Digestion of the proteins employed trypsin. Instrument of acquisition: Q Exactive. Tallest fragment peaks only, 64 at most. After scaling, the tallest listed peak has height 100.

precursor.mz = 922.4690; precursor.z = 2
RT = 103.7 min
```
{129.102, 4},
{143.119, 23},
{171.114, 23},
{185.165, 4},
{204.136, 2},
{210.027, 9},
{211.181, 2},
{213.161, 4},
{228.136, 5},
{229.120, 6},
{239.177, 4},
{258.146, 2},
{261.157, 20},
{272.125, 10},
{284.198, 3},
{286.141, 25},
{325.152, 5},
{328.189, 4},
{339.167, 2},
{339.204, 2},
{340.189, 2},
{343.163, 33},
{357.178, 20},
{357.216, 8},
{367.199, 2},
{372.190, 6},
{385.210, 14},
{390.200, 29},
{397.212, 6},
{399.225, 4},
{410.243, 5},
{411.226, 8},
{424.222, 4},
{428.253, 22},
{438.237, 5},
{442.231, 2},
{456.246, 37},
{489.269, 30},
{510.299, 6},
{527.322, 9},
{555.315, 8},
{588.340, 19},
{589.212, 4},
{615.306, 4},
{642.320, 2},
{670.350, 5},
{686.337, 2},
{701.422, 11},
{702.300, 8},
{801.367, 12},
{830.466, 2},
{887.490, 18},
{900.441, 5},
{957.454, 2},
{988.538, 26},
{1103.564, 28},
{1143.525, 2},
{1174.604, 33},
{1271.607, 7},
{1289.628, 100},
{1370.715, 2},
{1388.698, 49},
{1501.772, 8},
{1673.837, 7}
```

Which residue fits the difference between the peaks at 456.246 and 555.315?
The difference is 99.069, which corresponds to valine (V), residue mass 99.068.

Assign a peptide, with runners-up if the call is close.
AVGDLVDADTGEIVVEGGK
Match probability: 99%

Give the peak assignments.
y1-H2O = 129.102, a2 = 143.119, b2 = 171.114, int. LV-CO = 185.165, y2 = 204.136, int. LV = 213.161, b3 = 228.136, int. DL = 229.120, y3 = 261.157, int. VGD = 272.125, int. GDL = 286.141, b4-H2O = 325.152, int. DLV = 328.189, b4 = 343.163, y4-H2O = 372.190, int. VGDL = 385.210, y4 = 390.200, int. LVDA = 399.225, a5 = 428.253, b5-H2O = 438.237, b5 = 456.246, y5 = 489.269, a6 = 527.322, b6 = 555.315, y6 = 588.340, b7 = 670.350, y14-NH3^2 = 686.337, y7 = 701.422, y8 = 830.466, y9 = 887.490, b10 = 957.454, y10 = 988.538, y11 = 1103.564, b12 = 1143.525, y12 = 1174.604, y13-H2O = 1271.607, y13 = 1289.628, y14 = 1388.698, y15 = 1501.772, y17 = 1673.837